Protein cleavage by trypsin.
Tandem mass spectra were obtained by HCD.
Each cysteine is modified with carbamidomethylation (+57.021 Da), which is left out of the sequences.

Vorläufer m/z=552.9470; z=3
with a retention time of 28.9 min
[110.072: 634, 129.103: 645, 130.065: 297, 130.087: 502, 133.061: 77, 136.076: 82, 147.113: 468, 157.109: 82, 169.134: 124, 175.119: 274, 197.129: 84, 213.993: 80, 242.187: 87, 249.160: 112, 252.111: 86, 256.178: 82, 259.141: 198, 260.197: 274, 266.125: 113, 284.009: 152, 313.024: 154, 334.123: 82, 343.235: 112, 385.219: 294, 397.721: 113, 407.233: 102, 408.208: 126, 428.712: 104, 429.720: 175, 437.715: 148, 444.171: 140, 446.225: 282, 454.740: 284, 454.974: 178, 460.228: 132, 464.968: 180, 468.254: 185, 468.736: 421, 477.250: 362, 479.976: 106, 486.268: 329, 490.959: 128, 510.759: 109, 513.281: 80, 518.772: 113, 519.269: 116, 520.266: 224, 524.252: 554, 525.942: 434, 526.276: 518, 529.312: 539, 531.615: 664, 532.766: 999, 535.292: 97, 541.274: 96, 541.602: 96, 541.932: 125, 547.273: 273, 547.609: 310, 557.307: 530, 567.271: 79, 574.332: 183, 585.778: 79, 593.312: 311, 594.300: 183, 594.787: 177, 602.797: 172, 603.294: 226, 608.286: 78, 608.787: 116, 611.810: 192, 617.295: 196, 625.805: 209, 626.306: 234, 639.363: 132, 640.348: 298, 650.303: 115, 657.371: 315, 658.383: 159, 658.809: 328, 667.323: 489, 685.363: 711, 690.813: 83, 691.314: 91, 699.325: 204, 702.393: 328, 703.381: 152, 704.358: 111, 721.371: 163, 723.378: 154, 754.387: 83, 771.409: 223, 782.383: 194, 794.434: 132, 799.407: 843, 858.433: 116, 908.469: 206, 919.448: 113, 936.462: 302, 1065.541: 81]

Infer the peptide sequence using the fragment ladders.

The precursor, m/z 552.9470 with charge state 3+, has neutral mass 1655.819 Da.

Take water plus a proton (19.018) as the start and read the y series from the C-terminus:
y1 147.113: +128.095 = K
y2 260.197: +113.084 = L/I
y3 407.233: +147.036 = M(+15.99)
y4 593.312: +186.079 = W
y5 721.371: +128.059 = Q
y6 858.433: +137.062 = H
Last y ion to MH+: 798.39 = a gap (residues unknown)

b series, reading in from the N-terminus, initial value a proton (1.007):
b2 256.178: +255.171 = possibly R + V
b3 385.219: +129.041 = E
b4 486.268: +101.049 = T
b5 557.307: +71.039 = A
b6 685.363: +128.056 = Q
b7 799.407: +114.044 = N
b8 936.462: +137.055 = H

Putting the steps together: [gap 255.171]ETAQNHQWM(ox)LK. This is not a full sequence. I and L are not distinguished.

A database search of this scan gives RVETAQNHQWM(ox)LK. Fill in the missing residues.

Gap 255.171 -> RV (255.170)
The whole peptide comes to 1655.820 Da, against 1655.819 measured.

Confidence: secure, 99%
Fragment matches:
b9++ 532.766
b7+ 799.407
b6+ 685.363
precursor-CH4SO+++ 531.615
y1-H2O+ 129.103
imm(H) 110.072
b9-NH3++ 524.252
a5+ 529.312
b5+ 557.307
y1-NH3+ 130.087
y1+ 147.113
b8++ 468.736
b4+ 486.268
a6+ 657.371
y4+ 593.312
precursor-NH3+++ 13C 547.609
b8+ 936.462
b3+ 385.219
y2+ 260.197
precursor-NH3+++ 547.273
b10++ 13C 626.306
a7+ 771.409
b10++ 625.805
a8+ 908.469
b11++ 699.325
b10-NH3++ 617.295
b7-NH3+ 782.383
b4-H2O+ 468.254
y6++ 429.720
y5+ 721.371
b8-NH3++ 460.228
y6-CH4SO+ 794.434
y6+ 858.433
internal-HQ 266.125
y6-CH4SO++ 397.721
y3-CH4SO+ 343.235
y3+ 407.233
b11-NH3++ 13C 691.314
y2-H2O+ 242.187
internal-NH 252.111
b11-NH3++ 690.813
b2+ 256.178
internal-WM(ox) 334.123